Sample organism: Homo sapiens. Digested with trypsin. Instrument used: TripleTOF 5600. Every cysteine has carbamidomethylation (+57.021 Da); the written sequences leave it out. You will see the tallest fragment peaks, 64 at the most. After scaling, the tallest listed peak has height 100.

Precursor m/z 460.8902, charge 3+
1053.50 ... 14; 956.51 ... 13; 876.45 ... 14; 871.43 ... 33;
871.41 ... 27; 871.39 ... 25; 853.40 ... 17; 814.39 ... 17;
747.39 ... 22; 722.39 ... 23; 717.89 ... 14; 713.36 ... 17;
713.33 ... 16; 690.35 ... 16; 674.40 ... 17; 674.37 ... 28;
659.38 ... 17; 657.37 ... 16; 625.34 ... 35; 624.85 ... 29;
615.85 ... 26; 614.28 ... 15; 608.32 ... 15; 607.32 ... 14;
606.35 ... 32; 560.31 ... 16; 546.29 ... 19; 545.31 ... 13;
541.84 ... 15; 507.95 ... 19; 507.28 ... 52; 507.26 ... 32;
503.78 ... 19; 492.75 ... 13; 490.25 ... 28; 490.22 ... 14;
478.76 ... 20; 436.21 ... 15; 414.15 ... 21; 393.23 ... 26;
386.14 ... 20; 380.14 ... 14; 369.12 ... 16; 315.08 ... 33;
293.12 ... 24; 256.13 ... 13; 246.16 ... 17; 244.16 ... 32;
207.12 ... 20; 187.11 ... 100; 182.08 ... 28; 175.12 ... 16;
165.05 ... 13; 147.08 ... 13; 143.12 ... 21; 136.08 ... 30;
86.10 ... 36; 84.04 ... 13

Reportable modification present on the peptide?
None.

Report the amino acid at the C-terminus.
Tyrosine, Y.

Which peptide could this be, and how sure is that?
AYQHGGVTGLSQY - 0.99

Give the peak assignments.
182.08 y(1), 614.28 b(6), 713.33 b(7), 814.39 b(8), 871.41 b(9), 436.21 b(9)(2+), 492.75 b(10)(2+), 380.14 y(3)-NH3, 853.40 b(9)-H2O, 1053.50 b(11)-H2O, 207.12 a(2), 84.04 immonium Q-NH3, 86.10 immonium L/I, 136.08 immonium Y